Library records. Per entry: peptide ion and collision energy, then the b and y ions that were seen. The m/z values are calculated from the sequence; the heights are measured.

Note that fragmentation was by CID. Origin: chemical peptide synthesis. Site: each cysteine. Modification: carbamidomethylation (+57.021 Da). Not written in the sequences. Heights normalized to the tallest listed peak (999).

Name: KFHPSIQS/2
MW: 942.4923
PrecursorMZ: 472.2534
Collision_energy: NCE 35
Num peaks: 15
234.108 80 y2
276.171 100 b2
347.193 60 y3
355.703 20 b6++
408.206 40 y7++
413.230 959 b3
419.732 999 b7++
434.225 30 y4
510.282 30 b4
531.277 989 y5
597.314 70 b5
668.336 120 y6
710.398 230 b6
815.405 50 y7
838.457 40 b7

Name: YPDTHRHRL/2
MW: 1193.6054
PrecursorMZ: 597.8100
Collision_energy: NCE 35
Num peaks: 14
261.123 20 b2
288.203 30 y2
359.715 40 y5++
376.150 60 b3
410.238 999 y6++
425.262 120 y3
467.752 519 y7++
516.278 20 y8++
532.263 380 b8++
581.363 160 y4
770.358 120 b6
819.470 30 y6
907.417 20 b7
934.497 20 y7

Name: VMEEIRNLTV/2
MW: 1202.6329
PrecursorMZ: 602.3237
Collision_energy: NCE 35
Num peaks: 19
219.134 90 y2
231.116 40 b2
332.218 20 y3
358.227 20 y6++
360.159 20 b3
436.718 120 b7++
446.261 30 y4
487.269 230 y8++
489.201 70 b4
493.260 120 b8++
543.784 999 b9++
552.790 80 y9++
715.446 60 y6
758.387 50 b6
844.489 60 y7
872.429 30 b7
973.531 130 y8
985.514 270 b8
1086.561 40 b9

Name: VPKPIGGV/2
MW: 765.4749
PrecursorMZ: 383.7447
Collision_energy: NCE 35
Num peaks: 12
118.086 10 y1
197.128 30 b2
232.129 10 y3
268.184 10 b5++
325.223 40 b3
334.211 999 y7++
442.266 50 y5
535.360 30 b5
570.361 140 y6
592.382 20 b6
649.403 30 b7
667.414 200 y7

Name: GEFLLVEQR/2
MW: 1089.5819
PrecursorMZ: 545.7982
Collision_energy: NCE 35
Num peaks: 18
175.119 80 y1
187.071 40 b2
303.178 220 y2
322.690 40 y5++
334.140 340 b3
379.232 20 y6++
432.220 849 y3
447.224 500 b4
452.766 599 y7++
517.287 360 y8++
531.289 999 y4
560.308 579 b5
644.373 979 y5
659.376 699 b6
757.457 290 y6
788.419 190 b7
904.525 140 y7
916.477 120 b8

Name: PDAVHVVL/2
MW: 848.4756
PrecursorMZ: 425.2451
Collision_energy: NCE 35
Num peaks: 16
132.102 30 y1
213.087 50 b2
231.170 190 y2
260.629 70 b5++
284.124 20 b3
310.164 709 b6++
330.239 20 y3
359.698 999 b7++
383.193 30 b4
467.298 40 y4
520.251 160 b5
566.366 10 y5
619.320 420 b6
637.403 70 y6
718.388 110 b7
752.430 40 y7

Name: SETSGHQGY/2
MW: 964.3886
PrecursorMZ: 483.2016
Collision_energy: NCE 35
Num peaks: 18
182.081 80 y1
217.082 400 b2
239.103 50 y2
300.125 20 b6++
318.130 110 b3
367.161 50 y3
375.164 220 y7++
392.665 50 b8++
405.162 80 b4
439.686 50 y8++
462.183 60 b5
504.220 30 y4
561.242 150 y5
599.242 40 b6
648.274 250 y6
727.301 50 b7
749.321 999 y7
784.322 80 b8

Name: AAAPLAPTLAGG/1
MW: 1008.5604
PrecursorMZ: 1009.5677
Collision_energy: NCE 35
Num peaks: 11
424.255 30 b5
495.293 110 b6
515.282 519 y6
586.320 140 y7
693.393 40 b8
796.456 809 y9
806.477 649 b9
867.493 260 y10
877.514 999 b10
934.536 250 b11
938.531 20 y11

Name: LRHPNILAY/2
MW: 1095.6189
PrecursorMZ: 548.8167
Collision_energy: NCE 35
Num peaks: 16
182.081 40 y1
252.656 10 b4++
253.118 70 y2
270.192 30 b2
309.677 70 b5++
366.202 230 y3
407.251 70 b3
414.224 20 y7++
422.761 430 b7++
458.280 999 b8++
618.347 40 b5
690.382 50 y6
731.431 120 b6
827.441 30 y7
844.515 110 b7
915.552 30 b8

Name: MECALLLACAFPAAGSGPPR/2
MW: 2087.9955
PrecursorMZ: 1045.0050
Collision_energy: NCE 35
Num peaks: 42
369.224 40 y3
421.121 20 b3
426.246 60 y4
478.751 20 y10++
492.158 70 b4
513.278 40 y5
514.270 30 y11++
570.299 150 y6
594.285 20 y12++
605.242 60 b5
629.803 10 y13++
641.337 70 y7
686.346 30 y14++
712.374 50 y8
718.326 110 b6
742.888 50 y15++
799.430 40 y16++
809.426 999 y9
831.410 180 b7
834.948 30 y17++
902.447 200 b8
914.964 210 y18++
956.495 490 y10
979.485 50 y19++
1027.532 559 y11
1062.478 90 b9
1133.515 270 b10
1187.563 500 y12
1258.600 340 y13
1280.584 579 b11
1371.684 170 y14
1377.636 30 b12
1448.673 50 b13
1484.768 90 y15
1519.711 100 b14
1576.732 20 b15
1597.852 20 y16
1663.764 40 b16
1668.889 30 y17
1720.786 50 b17
1817.838 20 b18
1914.891 30 b19

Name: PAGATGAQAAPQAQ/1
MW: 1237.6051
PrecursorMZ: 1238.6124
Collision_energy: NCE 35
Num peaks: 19
398.203 20 b5
443.225 180 y4
455.225 20 b6
514.262 70 y5
526.262 50 b7
585.299 20 y6
654.321 220 b8
713.358 50 y7
725.358 240 b9
784.395 30 y8
796.395 999 b10
841.416 30 y9
893.448 60 b11
942.464 50 y10
1013.501 20 y11
1021.506 160 b12
1070.522 70 y12
1092.543 809 b13
1141.560 10 y13

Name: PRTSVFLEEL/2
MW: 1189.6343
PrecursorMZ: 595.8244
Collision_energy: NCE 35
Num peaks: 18
254.161 30 b2
261.145 90 y2
355.209 10 b3
390.187 90 y3
401.235 70 b7++
442.241 30 b4
465.756 280 b8++
503.271 70 y4
530.277 999 b9++
541.309 230 b5
547.298 20 y9++
650.340 100 y5
688.378 210 b6
749.408 10 y6
801.462 350 b7
930.504 470 b8
937.488 10 y8
1059.547 80 b9

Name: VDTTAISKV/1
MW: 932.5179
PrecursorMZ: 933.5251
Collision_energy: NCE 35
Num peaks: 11
316.150 30 b3
333.213 130 y3
446.297 180 y4
488.235 330 b5
517.334 70 y5
601.319 539 b6
618.382 60 y6
688.351 250 b7
719.430 999 y7
816.446 260 b8
834.457 250 y8